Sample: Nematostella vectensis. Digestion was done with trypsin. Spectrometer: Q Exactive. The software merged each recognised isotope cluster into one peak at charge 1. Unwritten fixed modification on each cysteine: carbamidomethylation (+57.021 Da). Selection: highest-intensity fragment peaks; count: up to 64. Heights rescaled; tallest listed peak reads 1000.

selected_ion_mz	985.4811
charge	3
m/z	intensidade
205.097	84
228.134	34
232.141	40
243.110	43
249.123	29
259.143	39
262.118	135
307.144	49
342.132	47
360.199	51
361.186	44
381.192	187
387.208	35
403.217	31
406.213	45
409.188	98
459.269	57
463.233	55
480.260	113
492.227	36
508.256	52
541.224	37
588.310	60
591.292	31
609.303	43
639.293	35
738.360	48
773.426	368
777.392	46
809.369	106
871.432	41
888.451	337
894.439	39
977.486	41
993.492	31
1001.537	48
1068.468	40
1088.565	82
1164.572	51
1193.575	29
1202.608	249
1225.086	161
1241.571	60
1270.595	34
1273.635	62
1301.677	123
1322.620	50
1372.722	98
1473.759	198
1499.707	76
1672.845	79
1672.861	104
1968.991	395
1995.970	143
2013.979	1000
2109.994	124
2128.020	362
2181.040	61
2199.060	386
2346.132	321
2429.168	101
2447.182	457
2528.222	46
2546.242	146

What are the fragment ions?
232.141 [y2 +GR]; 360.199 [y3 +Q]; 459.269 [y4 +V]; 588.310 [y5 +E]; 773.426 [y7 +GK]; 888.451 [y8 +N[Deamidated]]; 1001.537 [y9 +L]; 1088.565 [y10 +S]; 1202.608 [y11 +N]; 1301.677 [y12 +V]; 1372.722 [y13 +A]; 1473.759 [y14 +T]; 1672.861 [y16 +AQ]; 894.439 [y17(2+) +D]; 2013.979 [y19 +PE]; 2128.020 [y20 +N]; 2199.060 [y21 +A]; 2346.132 [y22 +F]; 2447.182 [y23 +T]; 2546.242 [y24 +V]; 1273.635 [y24(2+)]; 205.097 [b2 +GF]; 262.118 [b3 +G]; 409.188 [b4 +F]; 508.256 [b5 +V]; 609.303 [b6 +T]; 871.432 [y8-NH3]; 1995.970 [y19-H2O]; 2109.994 [y20-H2O]; 2181.040 [y21-H2O]; 1164.572 [y22-H2O(2+)]; 2429.168 [y23-H2O]; 2528.222 [y24-H2O]; 591.292 [b6-H2O]; 738.360 [b7-H2O]; 381.192 [a4]; 480.260 [a5]; 228.134 [int VQ]; 249.123 [int TF]; 342.132 [int PED]; 541.224 [int PEDAQ]

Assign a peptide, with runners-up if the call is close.
GFGFVTFANPEDAQTAVNSLN[Deamidated]GKEVQGR (confidence 99%)